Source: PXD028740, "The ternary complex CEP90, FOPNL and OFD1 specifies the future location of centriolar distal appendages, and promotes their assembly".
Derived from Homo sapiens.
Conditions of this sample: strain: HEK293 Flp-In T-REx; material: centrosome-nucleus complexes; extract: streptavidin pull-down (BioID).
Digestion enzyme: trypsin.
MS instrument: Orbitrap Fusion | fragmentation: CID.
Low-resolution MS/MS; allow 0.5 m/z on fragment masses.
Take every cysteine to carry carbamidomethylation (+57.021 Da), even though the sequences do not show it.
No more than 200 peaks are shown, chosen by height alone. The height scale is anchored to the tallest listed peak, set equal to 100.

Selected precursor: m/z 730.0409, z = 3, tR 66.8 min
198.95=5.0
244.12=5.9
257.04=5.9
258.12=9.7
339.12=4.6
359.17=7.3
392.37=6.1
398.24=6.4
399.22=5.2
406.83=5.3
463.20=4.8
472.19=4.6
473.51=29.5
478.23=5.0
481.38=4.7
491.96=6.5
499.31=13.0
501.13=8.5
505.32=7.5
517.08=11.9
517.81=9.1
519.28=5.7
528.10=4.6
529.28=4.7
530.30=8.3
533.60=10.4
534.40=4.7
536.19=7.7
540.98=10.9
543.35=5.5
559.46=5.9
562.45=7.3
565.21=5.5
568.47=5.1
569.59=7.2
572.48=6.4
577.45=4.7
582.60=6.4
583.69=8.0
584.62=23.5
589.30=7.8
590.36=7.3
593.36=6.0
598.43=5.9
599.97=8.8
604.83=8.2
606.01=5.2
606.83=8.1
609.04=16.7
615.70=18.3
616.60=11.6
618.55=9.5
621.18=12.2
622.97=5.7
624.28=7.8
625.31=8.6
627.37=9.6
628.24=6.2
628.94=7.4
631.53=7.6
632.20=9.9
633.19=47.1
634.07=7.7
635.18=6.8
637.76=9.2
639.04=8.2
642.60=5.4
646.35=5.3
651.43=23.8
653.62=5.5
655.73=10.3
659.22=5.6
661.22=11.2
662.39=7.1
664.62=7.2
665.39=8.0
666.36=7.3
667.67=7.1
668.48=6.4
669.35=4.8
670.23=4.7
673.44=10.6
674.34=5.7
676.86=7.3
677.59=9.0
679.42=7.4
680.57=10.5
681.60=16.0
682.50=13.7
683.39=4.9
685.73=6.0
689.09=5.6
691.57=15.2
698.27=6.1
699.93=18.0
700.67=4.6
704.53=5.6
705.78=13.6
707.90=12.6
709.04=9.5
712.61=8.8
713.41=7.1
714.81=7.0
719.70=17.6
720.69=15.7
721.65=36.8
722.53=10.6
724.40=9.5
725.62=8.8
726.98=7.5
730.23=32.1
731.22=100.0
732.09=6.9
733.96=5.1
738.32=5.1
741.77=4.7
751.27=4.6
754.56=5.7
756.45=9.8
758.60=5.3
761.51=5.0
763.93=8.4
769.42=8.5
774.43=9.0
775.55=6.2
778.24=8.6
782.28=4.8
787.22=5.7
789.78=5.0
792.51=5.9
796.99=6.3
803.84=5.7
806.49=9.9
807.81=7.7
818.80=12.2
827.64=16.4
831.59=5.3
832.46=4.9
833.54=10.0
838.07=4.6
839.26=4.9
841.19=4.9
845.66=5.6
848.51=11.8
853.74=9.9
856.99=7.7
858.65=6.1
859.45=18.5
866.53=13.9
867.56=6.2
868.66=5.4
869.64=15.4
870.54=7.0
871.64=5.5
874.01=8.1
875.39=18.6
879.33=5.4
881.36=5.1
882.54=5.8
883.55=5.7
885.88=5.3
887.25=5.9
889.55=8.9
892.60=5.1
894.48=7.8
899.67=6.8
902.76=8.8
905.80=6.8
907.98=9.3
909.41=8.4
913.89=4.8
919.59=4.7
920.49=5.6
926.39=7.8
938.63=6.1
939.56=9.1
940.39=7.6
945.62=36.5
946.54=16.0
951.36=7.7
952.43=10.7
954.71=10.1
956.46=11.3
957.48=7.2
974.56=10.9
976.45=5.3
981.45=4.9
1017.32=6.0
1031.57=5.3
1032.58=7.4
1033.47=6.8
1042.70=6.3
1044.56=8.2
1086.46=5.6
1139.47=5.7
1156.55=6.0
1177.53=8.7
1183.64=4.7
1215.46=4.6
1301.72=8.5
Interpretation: SGVDSAVGTLPATSPQSTSVQAK (0.99)
PTMs: none | Molecular formula: C91H154N26O36 | Explained intensity: 13% | Cleavages seen: 9 of 22 | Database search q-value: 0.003
Ion assignments: b4 359.17, y9²⁺ 473.51, y10²⁺ or b6 517.08, y6 633.19, y6+i 634.07, y13²⁺ 651.43, b8 673.44, b8+i 674.34, y15²⁺ 758.60, b9 774.43, y16²⁺ 787.22, y8 848.51, y9 945.62, y9+i 946.54, y10 1032.58, y13 1301.72